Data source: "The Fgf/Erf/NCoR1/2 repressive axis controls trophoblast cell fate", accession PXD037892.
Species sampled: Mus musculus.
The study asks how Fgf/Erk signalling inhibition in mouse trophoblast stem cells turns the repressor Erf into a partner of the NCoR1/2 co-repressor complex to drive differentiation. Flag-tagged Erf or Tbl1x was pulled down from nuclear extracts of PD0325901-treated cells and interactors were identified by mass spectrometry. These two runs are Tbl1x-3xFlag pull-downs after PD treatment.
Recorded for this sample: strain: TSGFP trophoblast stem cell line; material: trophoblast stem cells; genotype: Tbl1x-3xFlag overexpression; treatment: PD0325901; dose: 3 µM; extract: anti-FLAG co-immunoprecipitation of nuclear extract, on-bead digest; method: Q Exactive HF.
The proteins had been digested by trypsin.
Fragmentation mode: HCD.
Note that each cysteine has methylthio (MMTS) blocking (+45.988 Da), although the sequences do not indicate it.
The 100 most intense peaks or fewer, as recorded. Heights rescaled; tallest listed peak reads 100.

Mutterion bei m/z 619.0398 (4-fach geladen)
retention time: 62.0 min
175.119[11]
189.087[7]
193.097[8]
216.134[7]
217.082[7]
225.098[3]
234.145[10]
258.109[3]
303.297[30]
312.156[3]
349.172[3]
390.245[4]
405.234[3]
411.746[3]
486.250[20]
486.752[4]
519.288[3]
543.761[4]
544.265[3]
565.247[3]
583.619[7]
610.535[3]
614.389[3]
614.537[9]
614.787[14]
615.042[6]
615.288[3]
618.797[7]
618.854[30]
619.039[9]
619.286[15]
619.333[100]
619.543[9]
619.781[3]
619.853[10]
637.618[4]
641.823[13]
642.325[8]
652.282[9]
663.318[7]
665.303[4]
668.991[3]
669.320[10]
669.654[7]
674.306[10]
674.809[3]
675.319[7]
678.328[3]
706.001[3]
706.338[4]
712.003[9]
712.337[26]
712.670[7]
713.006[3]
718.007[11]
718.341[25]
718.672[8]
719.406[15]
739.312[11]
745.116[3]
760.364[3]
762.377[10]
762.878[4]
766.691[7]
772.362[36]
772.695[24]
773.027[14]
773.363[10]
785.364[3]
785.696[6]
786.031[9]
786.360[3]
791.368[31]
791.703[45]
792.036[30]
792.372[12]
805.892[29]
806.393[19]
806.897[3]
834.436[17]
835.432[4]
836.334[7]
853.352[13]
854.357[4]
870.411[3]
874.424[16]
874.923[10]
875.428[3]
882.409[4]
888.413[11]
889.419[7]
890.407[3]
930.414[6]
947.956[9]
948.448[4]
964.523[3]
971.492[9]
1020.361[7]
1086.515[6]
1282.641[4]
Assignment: TGYEQFHSGPSPVDHDSLESKR
Match confidence: secure, 99%
Modifications: none; Calculated mass: 2472.1306 Da; Mass error: -0.2 ppm; Intensity explained: 55%; Cleavages seen: 15 of 21; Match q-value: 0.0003; Source protein: Nuclear receptor corepressor 1 (Ncor1, Q5RIM6); Location: 88-109; Order taken from the database: E4-Q5, G9-S11, P12-V13, S17-L18, S20-K21
Fragment matches: y1 = 175.119, int(ES-28) = 189.087, int(SK) = 216.134, int(ES) = 217.082, int(HS) = 225.098, int(EQ) = 258.109, int(PVD) = 312.156, y3 = 390.245, y8^2+ = 486.250, y8^2+ 13C = 486.752, y4 = 519.288, y9^2+ = 543.761, y9^2+ 13C = 544.265, precursor-18^4+ = 614.537, precursor-17^4+ = 614.787, precursor-17^4+ 13C = 615.042, precursor-17^4+ 13C2 = 615.288, precursor^4+ = 619.039, precursor^4+ 13C = 619.286, precursor^4+ 13C2 = 619.543, y11^2+ = 641.823, y11^2+ 13C = 642.325, y19^3+ = 718.007, y19^3+ 13C = 718.341, y19^3+ 13C2 = 718.672, y6 = 719.406, y14^2+ = 762.377, y14^2+ 13C = 762.878, y20^3+ = 772.362, y20^3+ 13C = 772.695, y20^3+ 13C2 = 773.027, y20^3+ 13C3 = 773.363, y21^3+ = 791.368, y21^3+ 13C = 791.703, y21^3+ 13C2 = 792.036, y21^3+ 13C3 = 792.372, y15^2+ = 805.892, y15^2+ 13C = 806.393, y15^2+ 13C2 = 806.897, y7 = 834.436, y16^2+ = 874.424, y16^2+ 13C = 874.923, y16^2+ 13C2 = 875.428, y17^2+ = 947.956, y8 = 971.492, y9 = 1086.515, y11 = 1282.641